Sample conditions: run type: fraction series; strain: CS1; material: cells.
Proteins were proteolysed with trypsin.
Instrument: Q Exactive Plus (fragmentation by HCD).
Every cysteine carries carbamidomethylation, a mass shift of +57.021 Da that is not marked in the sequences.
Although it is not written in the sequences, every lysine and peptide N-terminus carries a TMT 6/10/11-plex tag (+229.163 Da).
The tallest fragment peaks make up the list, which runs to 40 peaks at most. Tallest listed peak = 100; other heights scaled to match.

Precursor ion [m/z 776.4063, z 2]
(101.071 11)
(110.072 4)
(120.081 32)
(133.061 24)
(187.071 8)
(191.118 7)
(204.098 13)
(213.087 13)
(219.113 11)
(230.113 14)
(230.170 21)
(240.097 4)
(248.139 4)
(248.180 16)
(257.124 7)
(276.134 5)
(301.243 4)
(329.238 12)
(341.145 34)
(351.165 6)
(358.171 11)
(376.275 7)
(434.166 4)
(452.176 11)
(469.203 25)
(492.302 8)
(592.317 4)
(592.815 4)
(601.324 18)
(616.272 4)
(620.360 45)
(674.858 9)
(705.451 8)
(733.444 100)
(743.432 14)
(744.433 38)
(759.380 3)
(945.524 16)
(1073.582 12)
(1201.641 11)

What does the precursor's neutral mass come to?
1550.798 Da, obtained as 2 × (m/z − 1.00728).

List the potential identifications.
* VYQLPDQQFAN (99%)

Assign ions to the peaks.
Q immonium 101.071
F immonium 120.081
y1 133.061
y2-17 187.071
int. FA-28 191.118
y2 204.098
int. PD 213.087
int. FA 219.113
cleaved tag 230.170
int. QF-28 248.139
int. QQ 257.124
int. QF 276.134
a1 301.243
b1 329.238
int. PDQ 341.145
y3 351.165
int. PDQQ 469.203
b2 492.302
int. PDQQF 616.272
b3 620.360
a4 705.451
b4 733.444
b6 945.524
b7 1073.582
b8 1201.641

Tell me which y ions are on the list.
y1, y2 and y3.

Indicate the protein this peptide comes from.
Carbohydrate ABC transporter substrate-binding protein (DQK91_16830, A0A6P1ZCR0), residues 182 to 192 (not unique: other genes encoding it, 1).

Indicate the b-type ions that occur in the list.
b1, b2, b3, b4, b6, b7 and b8.